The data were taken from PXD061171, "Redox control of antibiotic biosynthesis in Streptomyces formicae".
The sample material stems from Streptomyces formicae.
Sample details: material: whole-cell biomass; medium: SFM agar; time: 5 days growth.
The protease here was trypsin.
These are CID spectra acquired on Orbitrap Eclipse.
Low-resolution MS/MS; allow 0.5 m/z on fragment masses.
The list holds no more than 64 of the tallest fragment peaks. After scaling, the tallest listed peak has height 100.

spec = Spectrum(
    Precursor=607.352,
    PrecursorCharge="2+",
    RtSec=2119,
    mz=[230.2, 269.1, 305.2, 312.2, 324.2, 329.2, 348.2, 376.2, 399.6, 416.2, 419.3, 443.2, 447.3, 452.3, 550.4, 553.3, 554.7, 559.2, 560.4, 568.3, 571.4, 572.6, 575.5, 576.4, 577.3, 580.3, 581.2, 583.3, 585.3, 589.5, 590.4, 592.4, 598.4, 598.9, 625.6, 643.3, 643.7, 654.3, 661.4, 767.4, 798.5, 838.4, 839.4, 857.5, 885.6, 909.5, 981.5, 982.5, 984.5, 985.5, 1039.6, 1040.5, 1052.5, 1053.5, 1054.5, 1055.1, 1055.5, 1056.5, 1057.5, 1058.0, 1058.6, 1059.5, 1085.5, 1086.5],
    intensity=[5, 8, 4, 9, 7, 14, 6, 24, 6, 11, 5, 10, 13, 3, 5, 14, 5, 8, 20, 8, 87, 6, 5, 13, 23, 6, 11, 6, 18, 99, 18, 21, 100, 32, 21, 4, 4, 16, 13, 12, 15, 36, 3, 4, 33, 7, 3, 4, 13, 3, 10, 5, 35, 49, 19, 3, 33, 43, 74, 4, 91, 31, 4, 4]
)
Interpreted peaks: 312.2: y(3)-NH3 | 329.2: y(3) | 348.2: a(1) | 376.2: b(1) | 416.2: y(4) | 419.3: a(2) | 447.3: b(2) | 553.3: y(5) | 560.4: b(3) | 598.4: prec-H2O 2+ | 643.3: b(4)-H2O | 654.3: y(6) | 661.4: b(4) | 767.4: y(7) | 798.5: b(5) | 838.4: y(8) | 839.4: y(8) isotope | 857.5: a(6) | 885.6: b(6) | 982.5: b(7) | 1039.6: b(8) | 1040.5: b(8) isotope
ID: (+304.21)-AALTHSPGR 99%
Modifications: a TMTpro tag on the N-terminus
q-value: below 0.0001
Precursor neutral mass: 1212.689 Da